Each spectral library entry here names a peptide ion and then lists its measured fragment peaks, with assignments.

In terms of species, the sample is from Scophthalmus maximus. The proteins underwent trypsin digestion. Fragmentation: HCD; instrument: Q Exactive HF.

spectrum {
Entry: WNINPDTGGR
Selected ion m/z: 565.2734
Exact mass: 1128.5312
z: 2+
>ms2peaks
110.071 / 0.05
111.290 / 0.03
120.081 / 0.05
129.102 / 1.00
130.065 / 0.03
130.086 / 0.12
136.075 / 0.05
143.118 / 0.04
147.113 / 0.26
159.092 / 0.17 imm(W)
170.061 / 0.03
175.120 / 0.04 y1
183.149 / 0.04
213.123 / 0.05
214.097 / 0.06
222.125 / 0.04
240.134 / 0.32
241.117 / 0.11
258.145 / 0.09
260.197 / 0.07
284.103 / 0.10 b2-NH3
300.157 / 0.03
301.129 / 0.15 b2
339.201 / 0.05
340.190 / 0.03
357.213 / 0.12
361.245 / 0.13
390.211 / 0.06 y4
399.227 / 0.04
428.251 / 0.04
472.283 / 0.03
490.288 / 0.07
496.278 / 0.03
512.309 / 0.04
514.289 / 0.03
527.318 / 0.08
547.833 / 0.04
556.342 / 0.06
556.835 / 0.31
595.342 / 0.05
602.289 / 0.26 y6
603.380 / 0.18
609.365 / 0.03
613.357 / 0.03
640.407 / 0.04
643.348 / 0.05
702.439 / 0.15
716.332 / 0.21 y7
718.390 / 0.03
724.395 / 0.04
769.447 / 0.08
772.402 / 0.04
773.477 / 0.44
810.368 / 0.03
829.419 / 0.16 y8
852.479 / 0.08
854.542 / 0.03
870.492 / 0.10
872.545 / 0.69
943.450 / 0.06 y9
965.567 / 0.04
983.578 / 0.10
1001.588 / 0.57
1011.583 / 0.03
}
Confidence: 99%